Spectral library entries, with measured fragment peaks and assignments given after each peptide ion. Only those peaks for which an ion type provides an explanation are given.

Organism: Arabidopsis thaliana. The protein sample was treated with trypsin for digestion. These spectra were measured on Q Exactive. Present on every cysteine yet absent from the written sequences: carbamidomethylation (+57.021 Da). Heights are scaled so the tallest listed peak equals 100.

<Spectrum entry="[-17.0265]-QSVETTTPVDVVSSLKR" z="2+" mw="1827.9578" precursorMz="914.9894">
<productMz>510.22 528.24 550.33 590.36 600.86 611.27 651.38 689.43 701.90 712.32 788.51 1002.60 1081.64 1099.65 1200.70 1301.75 1402.80</productMz>
<rel_int>4 6 7 4 4 8 1 5 2 12 8 3 3 100 28 22 13</rel_int>
<label>"b5-H2O+" "b5+" "y10++" "y5+" "y11++" "b6-H2O+" "y12++" "y6+" "y13++" "b7-H2O+" "y7+" "y9+" "y10-H2O+" "y10+" "y11+" "y12+" "y13+"</label>
</Spectrum>
Posterior probability: 0.99